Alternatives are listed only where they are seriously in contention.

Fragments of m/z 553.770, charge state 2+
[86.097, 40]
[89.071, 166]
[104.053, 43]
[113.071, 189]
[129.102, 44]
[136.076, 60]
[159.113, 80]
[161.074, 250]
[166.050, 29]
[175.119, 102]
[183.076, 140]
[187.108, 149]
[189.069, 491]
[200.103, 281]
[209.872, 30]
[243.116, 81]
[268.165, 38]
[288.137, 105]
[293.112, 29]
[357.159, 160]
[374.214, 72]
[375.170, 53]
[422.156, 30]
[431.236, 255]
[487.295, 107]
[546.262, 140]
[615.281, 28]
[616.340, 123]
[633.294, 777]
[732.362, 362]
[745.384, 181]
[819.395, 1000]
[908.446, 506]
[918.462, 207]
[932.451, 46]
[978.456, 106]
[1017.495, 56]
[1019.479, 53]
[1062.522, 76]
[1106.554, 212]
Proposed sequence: GMVSVSDANAR - 0.90
Modified residues: none
Elemental formula: C43H75N15O17S
Calculated monoisotopic mass: 1105.5186 Da
Share of listed intensity explained: 61%
Protein: Peptide/opine/nickel ABC uptake transporter, substrate-binding protein (NCAV_0776, A0A2K5AQR5)
Protein positions: 628-638
Species: Candidatus Nitrosocaldus
Observed mass: 1105.525 Da
Order not shown by the fragments: G1-M2, A8-A10
Annotation: 819.395 is y8; 633.294 is y6; 189.069 is b2; 732.362 is y7; 431.236 is y4; 161.074 is a2; 918.462 is y9; 357.159 is b4-H2O; 187.108 is internal VS; 546.262 is y5; 288.137 is b3; 175.119 is y1; 159.113 is internal VS-CO; 375.170 is b4; 104.053 is imm. M; 615.281 is y6-H2O

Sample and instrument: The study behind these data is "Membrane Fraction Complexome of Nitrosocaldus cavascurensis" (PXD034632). Sample organism: Candidatus Nitrosocaldus cavascurensis. The study investigates the subunit composition of the archaeal ammonia monooxygenase (AMO) complex using blue-native PAGE complexome profiling of membrane protein complexes. This dataset covers the thermophilic ammonia-oxidizing archaeon Nitrosocaldus cavascurensis, grown as a bioreactor batch culture; selected gel bands from one membrane preparation were analysed by mass spectrometry. Recorded for this sample: material: cell membrane fraction; medium: freshwater medium with 1 mM ammonium chloride and 1 mM pyruvate; setting: bioreactor batch culture at 68 °C, pH 7.0; extract: n-dodecyl-beta-D-maltoside solubilized membrane proteins, blue-native PAGE gel bands. Protease: trypsin. Data acquired on Q Exactive HF. Fragment m/z values are singly charged equivalents where a charge could be assigned, and as recorded otherwise.